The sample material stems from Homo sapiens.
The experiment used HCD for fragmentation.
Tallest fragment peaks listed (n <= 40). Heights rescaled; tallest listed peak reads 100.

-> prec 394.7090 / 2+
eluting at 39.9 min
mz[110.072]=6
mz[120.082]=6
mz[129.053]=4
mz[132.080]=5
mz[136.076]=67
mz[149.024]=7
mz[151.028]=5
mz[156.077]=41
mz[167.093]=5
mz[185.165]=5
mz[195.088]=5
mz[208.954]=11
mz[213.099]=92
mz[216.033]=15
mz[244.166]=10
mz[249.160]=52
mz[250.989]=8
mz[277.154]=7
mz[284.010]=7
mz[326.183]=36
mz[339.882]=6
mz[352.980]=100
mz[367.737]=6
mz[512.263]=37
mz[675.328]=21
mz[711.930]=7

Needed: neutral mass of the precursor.
The m/z less the proton mass (1.00728), all multiplied by 2, is 787.403 Da.

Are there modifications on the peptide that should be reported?
Negative.

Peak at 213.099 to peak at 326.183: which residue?
The two peaks differ by 113.084; this matches leucine or isoleucine (L/I), residue mass 113.084.

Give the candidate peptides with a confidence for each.
IYWLGH
P(correct): 99%

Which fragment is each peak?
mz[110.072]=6 immonium H
mz[120.082]=6 ?
mz[129.053]=4 ?
mz[132.080]=5 ?
mz[136.076]=67 immonium Y
mz[149.024]=7 ?
mz[151.028]=5 ?
mz[156.077]=41 y1
mz[167.093]=5 ?
mz[185.165]=5 ?
mz[195.088]=5 y2-H2O
mz[208.954]=11 ?
mz[213.099]=92 y2
mz[216.033]=15 ?
mz[244.166]=10 ?
mz[249.160]=52 a2
mz[250.989]=8 ?
mz[277.154]=7 b2
mz[284.010]=7 ?
mz[326.183]=36 y3
mz[339.882]=6 ?
mz[352.980]=100 ?
mz[367.737]=6 ?
mz[512.263]=37 y4
mz[675.328]=21 y5
mz[711.930]=7 ?

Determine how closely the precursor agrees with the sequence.
Theory gives m/z 394.7081; the error is then +2.2 ppm.

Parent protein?
E3 ubiquitin-protein ligase TRIM31 (TRIM31, Q9BZY9), residues 203 to 208.

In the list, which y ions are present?
y1, y2, y3, y4 and y5.